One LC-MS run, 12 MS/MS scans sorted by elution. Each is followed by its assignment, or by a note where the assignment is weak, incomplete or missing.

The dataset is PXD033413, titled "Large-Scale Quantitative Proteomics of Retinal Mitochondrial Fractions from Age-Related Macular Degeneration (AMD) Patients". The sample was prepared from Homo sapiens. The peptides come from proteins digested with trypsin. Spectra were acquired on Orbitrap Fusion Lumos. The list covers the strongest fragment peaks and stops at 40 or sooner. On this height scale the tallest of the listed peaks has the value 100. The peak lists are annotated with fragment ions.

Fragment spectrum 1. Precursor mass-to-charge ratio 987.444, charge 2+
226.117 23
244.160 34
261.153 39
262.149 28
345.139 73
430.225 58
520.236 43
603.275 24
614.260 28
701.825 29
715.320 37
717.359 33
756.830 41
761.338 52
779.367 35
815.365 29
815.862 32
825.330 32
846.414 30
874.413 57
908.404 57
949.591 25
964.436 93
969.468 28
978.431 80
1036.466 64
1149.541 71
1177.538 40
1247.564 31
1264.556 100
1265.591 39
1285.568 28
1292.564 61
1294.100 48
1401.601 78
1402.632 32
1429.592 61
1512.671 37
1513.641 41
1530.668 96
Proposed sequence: no peptide assigned

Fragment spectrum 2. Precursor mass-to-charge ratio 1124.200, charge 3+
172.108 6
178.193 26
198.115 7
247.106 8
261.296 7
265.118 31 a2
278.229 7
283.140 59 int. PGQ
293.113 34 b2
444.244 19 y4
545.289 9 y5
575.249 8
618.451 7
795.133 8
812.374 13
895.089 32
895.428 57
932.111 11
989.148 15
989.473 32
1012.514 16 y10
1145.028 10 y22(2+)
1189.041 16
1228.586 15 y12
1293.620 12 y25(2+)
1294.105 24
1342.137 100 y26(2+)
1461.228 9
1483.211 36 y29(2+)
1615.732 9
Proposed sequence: EYIPGQPPLSQSSDSSPTRN[+0.9840]SEPAGLETPEAK, 0.75 / EYIPGQPPLSQ[+0.9840]SSDSSPTRNSEPAGLETPEAK, 0.15
The fragments leave the site open.

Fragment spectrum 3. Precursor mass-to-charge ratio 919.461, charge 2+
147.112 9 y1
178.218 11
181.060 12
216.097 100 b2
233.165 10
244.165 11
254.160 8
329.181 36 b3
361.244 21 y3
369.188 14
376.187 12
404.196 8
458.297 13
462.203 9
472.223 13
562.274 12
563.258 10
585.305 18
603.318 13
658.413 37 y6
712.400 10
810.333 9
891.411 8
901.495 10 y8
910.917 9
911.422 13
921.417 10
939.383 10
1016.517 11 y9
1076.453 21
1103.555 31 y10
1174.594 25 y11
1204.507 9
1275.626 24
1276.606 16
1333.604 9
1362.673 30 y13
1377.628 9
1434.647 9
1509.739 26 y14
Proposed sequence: SQIFSTASDN[+0.9840]QPTVTIK, 0.75 / SQIFSTASDNQ[+0.9840]PTVTIK, 0.25
The fragments leave the site open.

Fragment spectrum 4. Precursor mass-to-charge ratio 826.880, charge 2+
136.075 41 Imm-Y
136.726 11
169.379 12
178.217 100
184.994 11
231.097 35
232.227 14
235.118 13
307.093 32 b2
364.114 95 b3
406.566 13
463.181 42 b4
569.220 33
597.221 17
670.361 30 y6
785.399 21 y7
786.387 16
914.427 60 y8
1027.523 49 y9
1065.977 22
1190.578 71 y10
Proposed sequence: [+27.9949]-DYGVYLEDSGHTLR, 0.80

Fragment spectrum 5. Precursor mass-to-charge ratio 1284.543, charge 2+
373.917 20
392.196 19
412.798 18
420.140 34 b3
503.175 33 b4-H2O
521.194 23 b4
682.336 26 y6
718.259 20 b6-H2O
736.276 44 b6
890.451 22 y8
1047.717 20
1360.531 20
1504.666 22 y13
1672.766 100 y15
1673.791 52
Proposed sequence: [+27.9949]-DEFTNTC[+57.0215]PADQEIEHAYSDVAK, 0.40

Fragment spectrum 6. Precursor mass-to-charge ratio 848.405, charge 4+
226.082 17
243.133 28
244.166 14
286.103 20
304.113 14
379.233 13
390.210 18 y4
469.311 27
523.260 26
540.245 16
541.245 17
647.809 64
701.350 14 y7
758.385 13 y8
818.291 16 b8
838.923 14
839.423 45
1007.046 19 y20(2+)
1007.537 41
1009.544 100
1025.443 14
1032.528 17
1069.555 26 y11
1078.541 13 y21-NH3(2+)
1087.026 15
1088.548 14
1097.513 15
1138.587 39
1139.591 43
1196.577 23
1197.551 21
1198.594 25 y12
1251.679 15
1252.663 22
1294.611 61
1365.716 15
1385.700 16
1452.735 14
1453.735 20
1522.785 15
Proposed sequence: EAC[+57.0215]GEAEAVATQC[+57.0215]PAPLIHSVEPLTGPVDGGTR picked at isotope +1, 0.60

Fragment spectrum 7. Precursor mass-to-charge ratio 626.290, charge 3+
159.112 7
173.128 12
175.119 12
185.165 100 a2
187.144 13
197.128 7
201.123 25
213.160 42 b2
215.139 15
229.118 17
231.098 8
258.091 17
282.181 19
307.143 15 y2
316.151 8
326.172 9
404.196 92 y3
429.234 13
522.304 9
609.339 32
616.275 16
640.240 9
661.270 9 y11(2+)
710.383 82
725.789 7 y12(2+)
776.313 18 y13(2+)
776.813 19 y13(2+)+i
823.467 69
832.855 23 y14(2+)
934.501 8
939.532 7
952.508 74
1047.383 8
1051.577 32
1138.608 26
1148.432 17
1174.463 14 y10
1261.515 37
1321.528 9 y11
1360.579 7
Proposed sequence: IVITEFGTC[+57.0215]AFPDPC[+57.0215]K plus a sodium ion in place of a proton (+21.982 Da), site not determined, 0.40

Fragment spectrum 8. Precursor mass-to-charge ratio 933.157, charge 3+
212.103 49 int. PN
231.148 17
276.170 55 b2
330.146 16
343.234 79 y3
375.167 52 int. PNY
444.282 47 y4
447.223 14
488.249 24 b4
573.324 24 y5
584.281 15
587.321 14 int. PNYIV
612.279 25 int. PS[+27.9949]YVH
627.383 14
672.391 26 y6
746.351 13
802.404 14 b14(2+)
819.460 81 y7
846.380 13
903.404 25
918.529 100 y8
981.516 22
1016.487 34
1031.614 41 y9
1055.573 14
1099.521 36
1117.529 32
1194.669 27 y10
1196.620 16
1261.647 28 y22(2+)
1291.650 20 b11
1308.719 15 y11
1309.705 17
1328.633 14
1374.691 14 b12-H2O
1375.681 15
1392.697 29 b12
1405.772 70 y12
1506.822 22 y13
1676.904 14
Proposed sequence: FKPS[+27.9949]YVHSFGLTPNYIVFVETPVK, 0.70 / FKPSYVHS[+27.9949]FGLTPNYIVFVETPVK, 0.15
The fragments leave the site open.

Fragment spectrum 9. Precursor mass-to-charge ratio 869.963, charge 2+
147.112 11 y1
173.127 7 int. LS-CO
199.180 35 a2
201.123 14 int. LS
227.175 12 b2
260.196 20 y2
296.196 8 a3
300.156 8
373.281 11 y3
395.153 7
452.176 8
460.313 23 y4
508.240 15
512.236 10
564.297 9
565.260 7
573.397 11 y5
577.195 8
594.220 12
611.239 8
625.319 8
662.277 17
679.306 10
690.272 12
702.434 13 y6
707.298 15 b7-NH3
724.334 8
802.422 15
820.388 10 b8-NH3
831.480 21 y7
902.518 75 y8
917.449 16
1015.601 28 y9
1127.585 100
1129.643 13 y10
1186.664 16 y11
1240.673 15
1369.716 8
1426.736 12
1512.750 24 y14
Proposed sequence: LLD[-18.0106]DNGNIAEELSILK, 0.45 / LLDD[-18.0106]NGNIAEELSILK, 0.45
The fragments leave the site open.

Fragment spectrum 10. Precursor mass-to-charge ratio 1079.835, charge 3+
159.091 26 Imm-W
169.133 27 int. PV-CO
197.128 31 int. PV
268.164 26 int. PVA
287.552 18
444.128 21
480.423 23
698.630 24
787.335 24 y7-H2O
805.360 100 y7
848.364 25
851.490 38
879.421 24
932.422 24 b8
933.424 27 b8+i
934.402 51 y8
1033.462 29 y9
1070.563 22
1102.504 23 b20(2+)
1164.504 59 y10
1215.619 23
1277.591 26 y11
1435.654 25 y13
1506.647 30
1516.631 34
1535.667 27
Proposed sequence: LQDYGFHAPTMSWPVAGTLMVEPTESEDK picked at isotope +1, 0.90
Formula: C144H214N34O47S2
Order not fixed by the main ion series: L1-A8, P9-A16, G17-T18, P23-K29

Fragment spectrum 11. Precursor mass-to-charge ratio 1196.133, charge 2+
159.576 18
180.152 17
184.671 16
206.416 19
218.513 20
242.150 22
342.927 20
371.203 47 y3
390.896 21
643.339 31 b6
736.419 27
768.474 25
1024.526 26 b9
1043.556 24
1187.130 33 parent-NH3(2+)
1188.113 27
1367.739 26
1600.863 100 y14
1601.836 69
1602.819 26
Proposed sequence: SVLQNTFPHANIWDILGIHSK picked at isotope +1, 0.60

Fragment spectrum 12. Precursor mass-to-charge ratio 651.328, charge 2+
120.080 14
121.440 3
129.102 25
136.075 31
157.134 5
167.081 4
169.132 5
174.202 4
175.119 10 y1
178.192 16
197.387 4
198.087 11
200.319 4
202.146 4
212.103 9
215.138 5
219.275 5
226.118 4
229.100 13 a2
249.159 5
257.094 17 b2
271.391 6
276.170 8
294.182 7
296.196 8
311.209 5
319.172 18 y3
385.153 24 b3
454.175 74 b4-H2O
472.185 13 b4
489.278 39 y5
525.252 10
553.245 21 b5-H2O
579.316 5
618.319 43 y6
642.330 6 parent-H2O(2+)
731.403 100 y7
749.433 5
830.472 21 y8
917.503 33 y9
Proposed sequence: C[+39.9949]LQSVLEGLGSR, 0.75